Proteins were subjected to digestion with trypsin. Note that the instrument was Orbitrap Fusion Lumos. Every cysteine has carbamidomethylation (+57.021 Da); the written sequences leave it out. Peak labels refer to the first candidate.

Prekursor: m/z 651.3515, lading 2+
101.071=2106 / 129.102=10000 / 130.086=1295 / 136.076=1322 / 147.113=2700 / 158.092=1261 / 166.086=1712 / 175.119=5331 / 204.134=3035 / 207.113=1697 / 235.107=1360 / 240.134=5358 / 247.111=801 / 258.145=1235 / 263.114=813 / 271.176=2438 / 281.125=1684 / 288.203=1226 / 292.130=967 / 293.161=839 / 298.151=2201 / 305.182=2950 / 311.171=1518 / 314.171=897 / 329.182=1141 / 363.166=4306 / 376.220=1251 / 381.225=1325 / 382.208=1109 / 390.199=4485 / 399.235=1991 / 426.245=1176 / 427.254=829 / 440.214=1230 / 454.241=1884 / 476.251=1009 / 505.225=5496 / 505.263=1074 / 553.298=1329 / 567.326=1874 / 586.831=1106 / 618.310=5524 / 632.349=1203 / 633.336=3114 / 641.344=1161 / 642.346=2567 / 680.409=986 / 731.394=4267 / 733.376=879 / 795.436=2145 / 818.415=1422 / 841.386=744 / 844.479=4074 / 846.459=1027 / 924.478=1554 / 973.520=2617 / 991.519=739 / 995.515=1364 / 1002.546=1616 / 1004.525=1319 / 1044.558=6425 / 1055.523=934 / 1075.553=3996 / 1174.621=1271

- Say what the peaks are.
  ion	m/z
y1-H2O	129.102
y1-NH3	130.086
y1	147.113
b2-H2O	240.134
b2	258.145
b3-H2O	311.171
internal AEL	314.171
b3	329.182
y4	390.199
internal AELI	427.254
b4-H2O	440.214
y5	505.225
b10-NH3(2+)	505.263
b5-H2O	553.298
y11(2+)	586.831
y6	618.310
prec-H2O(2+)	642.346
y7	731.394
y8	844.479
y9	973.520
y10	1044.558

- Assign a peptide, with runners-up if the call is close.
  {"EKAELILN[Deamidated]GGEK": "99%"}

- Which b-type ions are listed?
  b2 and b3.

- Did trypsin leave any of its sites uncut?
  The chain stayed uncut after K2, which makes 1.